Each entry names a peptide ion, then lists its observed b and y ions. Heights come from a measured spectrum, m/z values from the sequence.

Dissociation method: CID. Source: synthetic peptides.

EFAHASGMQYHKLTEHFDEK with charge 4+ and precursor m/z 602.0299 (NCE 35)
196.095:0.41 (y3++),243.111:1.16 (b4++)
276.155:92.68 (y2),277.118:20.08 (b2)
302.471:3.82 (y7+++),322.145:0.93 (b6++)
338.158:11.61 (y5++),340.166:0.95 (y8+++)
348.155:1.24 (b3),391.182:3.35 (y3)
428.551:9.40 (y10+++),453.204:2.64 (y7++)
463.212:2.61 (b12+++),480.206:4.58 (b9++)
482.905:7.18 (y11+++),485.214:7.16 (b4)
500.907:5.79 (b13+++),509.746:11.08 (y8++)
525.591:15.16 (y12+++),534.589:1.70 (b14+++)
538.251:27.15 (y4),556.251:4.71 (b5)
561.737:3.87 (b10++),569.272:6.31 (y13+++)
573.793:17.29 (y9++),577.603:2.18 (b15+++)
617.289:53.03 (y15+++),623.290:10.13 (b16+++)
630.267:2.73 (b11++),642.323:24.87 (y10++)
643.283:9.20 (b6),672.312:4.46 (b17+++)
675.310:10.25 (y5),686.655:44.38 (y17+++)
694.314:2.36 (b12++),710.334:100.00 (y18+++)
710.655:100.00 (b18+++),723.854:30.52 (y11++)
750.856:2.93 (b13++),753.669:49.80 (b19+++)
787.884:34.18 (y12++),804.352:2.50 (y6)
831.345:2.63 (b8),853.404:3.65 (y13++)
865.901:1.36 (b15++),881.914:5.14 (y14++)
905.400:4.13 (y7),925.431:3.02 (y15++)
934.431:0.71 (b16++),959.404:4.67 (b9)
960.949:4.59 (y16++),1007.965:0.55 (b17++)
1018.484:4.51 (y8),1029.479:0.51 (y17++)
1065.479:0.08 (b18++),1122.467:0.97 (b10)
1138.531:0.18 (y19++),1146.579:1.00 (y9)
1283.638:0.45 (y10)

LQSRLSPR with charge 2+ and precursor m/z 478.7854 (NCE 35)
175.119:52.73 (y1),242.150:47.49 (b2)
243.145:7.57 (b4++),272.172:39.77 (y2)
299.687:4.30 (b5++),329.182:8.54 (b3)
343.203:8.55 (b6++),358.214:33.89 (y6++)
359.204:46.12 (y3),391.730:16.20 (b7++)
422.243:48.00 (y7++),472.288:100.00 (y4)
485.283:23.84 (b4),598.367:20.41 (b5)
628.389:3.67 (y5),685.399:71.83 (b6)
715.421:18.44 (y6),782.452:21.44 (b7)
843.480:4.10 (y7)

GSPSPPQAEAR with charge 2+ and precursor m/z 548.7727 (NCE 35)
175.119:0.20 (y1),242.114:0.31 (b3)
246.156:1.08 (y2),329.146:4.96 (b4)
336.177:0.14 (y6++),375.199:0.41 (y3)
384.704:16.98 (y7++),426.198:0.46 (b5)
428.220:0.11 (y8++),446.236:0.38 (y4)
476.746:100.00 (y9++),520.262:0.46 (y10++)
523.251:0.18 (b6),574.294:0.14 (y5)
651.310:0.34 (b7),671.347:1.18 (y6)
722.347:0.24 (b8),768.400:16.17 (y7)
851.389:0.88 (b9),855.432:2.05 (y8)
922.427:0.37 (b10),952.485:0.95 (y9)

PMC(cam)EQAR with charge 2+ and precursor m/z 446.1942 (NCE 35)
175.119:5.42 (y1),229.101:16.82 (b2)
246.156:7.30 (y2),252.132:0.84 (y4++)
332.148:4.67 (y5++),374.215:34.64 (y3)
389.131:15.92 (b3),397.668:8.37 (y6++)
503.257:19.52 (y4),518.174:8.80 (b4)
646.232:4.87 (b5),663.288:100.00 (y5)
717.269:5.06 (b6),794.328:21.66 (y6)

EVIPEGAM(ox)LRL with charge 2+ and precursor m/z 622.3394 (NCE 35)
229.118:11.22 (b2),288.203:1.56 (y2)
310.183:0.02 (y5++),342.202:13.27 (b3)
401.287:1.43 (y3),403.215:0.13 (y7++)
439.255:0.29 (b4),451.742:95.26 (y8++)
508.284:24.19 (y9++),548.323:4.99 (y4)
556.792:5.41 (b10++),568.298:0.83 (b5)
625.319:0.06 (b6),676.381:8.32 (y6)
696.356:0.68 (b7),805.424:2.42 (y7)
843.392:0.59 (b8),902.476:100.00 (y8)
956.476:0.85 (b9),1015.560:3.38 (y9)
1112.577:0.07 (b10),1114.629:0.01 (y10)

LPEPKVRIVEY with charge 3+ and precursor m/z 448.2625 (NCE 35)
182.081:16.36 (y1),211.144:3.64 (b2)
283.171:0.35 (b5++),311.124:1.07 (y2)
340.187:8.28 (b3),340.192:8.28 (y5++)
389.727:0.37 (y6++),410.192:0.53 (y3)
410.756:61.52 (b7++),453.774:0.85 (y7++)
467.298:2.38 (b8++),502.300:21.47 (y8++)
516.832:9.81 (b9++),523.276:1.09 (y4)
565.334:0.75 (b5),566.822:6.74 (y9++)
581.353:73.19 (b10++),615.348:100.00 (y10++)
664.403:0.07 (b6),679.377:0.59 (y5)
778.446:0.71 (y6),820.504:0.10 (b7)
906.541:0.11 (y7),933.588:0.15 (b8)
1003.594:2.09 (y8)

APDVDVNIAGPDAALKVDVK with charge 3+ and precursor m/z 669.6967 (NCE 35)
246.181:25.07 (y2),284.124:6.88 (b3)
351.231:0.43 (y6++),361.208:1.46 (y3)
383.193:5.86 (b4),386.750:0.48 (y7++)
422.269:3.97 (y8++),460.277:3.44 (y4)
479.782:0.15 (y9++),498.219:8.27 (b5)
528.308:8.21 (y10++),556.819:11.44 (y11++)
588.372:2.73 (y5),592.338:15.01 (y12++)
597.288:4.87 (b6),648.880:3.78 (y13++)
701.456:3.97 (y6),705.901:19.93 (y14++)
711.331:3.66 (b7),755.435:18.79 (y15++)
772.493:3.87 (y7),774.407:0.59 (b16++)
812.949:47.31 (y16++),824.415:8.61 (b8)
843.530:3.05 (y8),862.483:18.36 (y17++)
881.455:100.00 (b18++),895.452:5.08 (b9)
919.997:45.26 (y18++),930.989:0.70 (b19++)
952.473:3.69 (b10),958.557:0.60 (y9)
1049.526:0.04 (b11),1055.609:3.13 (y10)
1112.631:5.10 (y11),1164.553:2.02 (b12)
1183.668:2.10 (y12),1235.590:0.48 (b13)
1296.752:0.11 (y13),1306.627:1.01 (b14)
1410.795:0.10 (y14),1419.711:1.33 (b15)